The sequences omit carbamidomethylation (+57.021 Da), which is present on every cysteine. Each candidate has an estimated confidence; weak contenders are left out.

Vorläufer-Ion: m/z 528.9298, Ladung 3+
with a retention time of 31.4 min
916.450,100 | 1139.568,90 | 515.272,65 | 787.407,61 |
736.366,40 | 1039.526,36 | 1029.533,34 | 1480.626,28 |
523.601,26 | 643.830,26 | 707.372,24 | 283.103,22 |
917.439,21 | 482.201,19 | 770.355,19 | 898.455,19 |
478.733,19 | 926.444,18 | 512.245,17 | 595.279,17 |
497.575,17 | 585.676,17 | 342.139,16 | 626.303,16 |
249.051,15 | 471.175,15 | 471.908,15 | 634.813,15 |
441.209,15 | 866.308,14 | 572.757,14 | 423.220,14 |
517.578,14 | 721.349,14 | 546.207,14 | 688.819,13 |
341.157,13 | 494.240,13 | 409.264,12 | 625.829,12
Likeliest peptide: NGQQQIENEHIFK, probability 0.90
Matched intensity: 31%
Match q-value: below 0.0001
Species: Flavobacterium johnsoniae
Measured neutral mass: 1583.768 Da
Assignments:
- b3-NH3, 283.103
- y11+++, 471.908
- y8++, 515.272
- y10-NH3++, 634.813
- y6, 787.407
- y7, 916.450
- y8, 1029.533

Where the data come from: The biological source of the sample is Flavobacterium johnsoniae. Experimental condition: medium: CYE medium. Proteins were cut into peptides with trypsin. Data acquired on timsTOF Pro.